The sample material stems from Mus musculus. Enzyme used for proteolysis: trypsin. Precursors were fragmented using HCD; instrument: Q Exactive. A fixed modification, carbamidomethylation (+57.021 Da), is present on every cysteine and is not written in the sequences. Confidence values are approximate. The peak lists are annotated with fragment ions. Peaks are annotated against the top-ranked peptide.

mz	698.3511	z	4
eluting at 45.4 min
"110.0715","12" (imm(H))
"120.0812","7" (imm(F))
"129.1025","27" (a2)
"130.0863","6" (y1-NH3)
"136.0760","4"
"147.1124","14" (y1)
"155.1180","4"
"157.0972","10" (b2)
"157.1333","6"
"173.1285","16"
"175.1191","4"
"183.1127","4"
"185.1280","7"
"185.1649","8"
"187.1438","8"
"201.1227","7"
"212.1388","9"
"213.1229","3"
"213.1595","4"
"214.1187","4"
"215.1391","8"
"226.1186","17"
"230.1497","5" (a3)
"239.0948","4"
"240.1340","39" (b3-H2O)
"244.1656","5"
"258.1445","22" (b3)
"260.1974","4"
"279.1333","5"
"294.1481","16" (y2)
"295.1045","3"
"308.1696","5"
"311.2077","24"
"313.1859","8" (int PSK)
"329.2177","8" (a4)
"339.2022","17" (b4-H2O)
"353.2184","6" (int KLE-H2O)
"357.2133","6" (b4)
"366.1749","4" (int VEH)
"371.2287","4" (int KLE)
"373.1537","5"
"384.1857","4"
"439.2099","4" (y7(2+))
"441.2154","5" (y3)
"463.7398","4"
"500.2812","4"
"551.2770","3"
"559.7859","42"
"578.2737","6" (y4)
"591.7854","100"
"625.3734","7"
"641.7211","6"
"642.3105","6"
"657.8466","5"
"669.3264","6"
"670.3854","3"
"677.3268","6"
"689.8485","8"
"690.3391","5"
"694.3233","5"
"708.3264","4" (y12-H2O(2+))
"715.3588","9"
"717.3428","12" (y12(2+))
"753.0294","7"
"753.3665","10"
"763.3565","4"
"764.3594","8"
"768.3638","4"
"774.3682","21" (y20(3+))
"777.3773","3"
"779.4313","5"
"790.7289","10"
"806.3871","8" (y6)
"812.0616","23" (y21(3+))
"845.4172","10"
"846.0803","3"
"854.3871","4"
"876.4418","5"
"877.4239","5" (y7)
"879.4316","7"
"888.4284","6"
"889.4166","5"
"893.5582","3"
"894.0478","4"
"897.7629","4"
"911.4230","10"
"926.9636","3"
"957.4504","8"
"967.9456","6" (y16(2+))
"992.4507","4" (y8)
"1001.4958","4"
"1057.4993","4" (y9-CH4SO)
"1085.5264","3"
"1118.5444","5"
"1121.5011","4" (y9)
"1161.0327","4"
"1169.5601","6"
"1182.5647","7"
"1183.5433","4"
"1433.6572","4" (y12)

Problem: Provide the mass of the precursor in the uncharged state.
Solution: It comes to 2789.375 Da, via (m/z − 1.00728) × 4.

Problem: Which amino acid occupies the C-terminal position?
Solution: K, that is, lysine.

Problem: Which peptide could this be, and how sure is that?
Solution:
#1 VGTVIGSNKLEQMPSKEDAVEHFM(+15.99)K	0.99

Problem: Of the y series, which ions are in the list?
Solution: y1, y2, y3, y4, y6, y7, y8, y9, y12, y16, y20 and y21.

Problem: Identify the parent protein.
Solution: Poly [ADP-ribose] polymerase (Parp1, Q921K2), residues 592 to 616.

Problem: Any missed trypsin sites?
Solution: 2 altogether: after K9 and K16.

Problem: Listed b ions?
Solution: b2, b3 and b4.